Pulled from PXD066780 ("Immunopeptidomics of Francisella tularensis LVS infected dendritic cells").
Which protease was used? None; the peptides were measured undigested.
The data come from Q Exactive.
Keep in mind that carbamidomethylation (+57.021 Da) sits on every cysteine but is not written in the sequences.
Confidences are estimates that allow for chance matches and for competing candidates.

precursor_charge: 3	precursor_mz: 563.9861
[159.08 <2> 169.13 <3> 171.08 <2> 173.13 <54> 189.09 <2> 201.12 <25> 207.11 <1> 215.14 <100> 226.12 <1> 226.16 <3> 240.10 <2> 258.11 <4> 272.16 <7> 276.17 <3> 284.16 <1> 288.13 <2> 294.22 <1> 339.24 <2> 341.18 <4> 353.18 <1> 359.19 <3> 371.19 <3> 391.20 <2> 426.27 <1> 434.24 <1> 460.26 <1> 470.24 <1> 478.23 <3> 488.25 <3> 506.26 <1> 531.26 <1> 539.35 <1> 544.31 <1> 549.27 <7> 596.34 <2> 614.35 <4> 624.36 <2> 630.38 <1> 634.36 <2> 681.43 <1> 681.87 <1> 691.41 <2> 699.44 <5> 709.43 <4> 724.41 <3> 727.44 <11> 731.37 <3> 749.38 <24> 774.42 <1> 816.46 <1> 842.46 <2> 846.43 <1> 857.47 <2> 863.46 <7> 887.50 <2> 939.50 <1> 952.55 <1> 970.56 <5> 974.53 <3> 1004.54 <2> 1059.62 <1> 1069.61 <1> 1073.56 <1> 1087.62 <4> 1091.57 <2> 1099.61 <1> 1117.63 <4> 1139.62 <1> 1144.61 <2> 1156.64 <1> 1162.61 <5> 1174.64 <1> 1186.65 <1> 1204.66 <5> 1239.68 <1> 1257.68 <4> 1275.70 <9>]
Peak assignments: y2 at 215.14, a2 at 173.13, b2 at 201.12, b7 at 749.38, b12 at 1275.70, b3 at 272.16, b10 at 1087.62, b4-H2O at 341.18, internal PKISTS at 614.35, b12-H2O at 1257.68, b7-H2O at 731.37, b5-H2O at 488.25, internal SFKD at 478.23, internal PK at 226.16, b9 at 974.53, b4 at 359.19, internal FK at 276.17, internal ST-H2O at 171.08, internal AS at 159.08, internal PKI at 339.24, b6 at 634.36, internal ST at 189.09, internal FKD at 391.20, b10-H2O at 1069.61, b5 at 506.26, a10 at 1059.62, b11 at 1174.64, internal PKIS at 426.27, b8 at 846.43, internal ASFK at 434.24, b10(2+) at 544.31, b11-H2O at 1156.64, b13(2+) at 681.87
What it could be:
1. SIASFKDPKISTSLPV	99%
PTMs: none
Precursor error: +0.9 ppm
Share of listed intensity explained: 72%
Cleavages seen: 13 of 15
Protein: Plastin-2 (Lcp1, Q61233)
Protein positions: 537-552
Organism: Mus musculus
Order taken from the database: S1-I2, P15-V16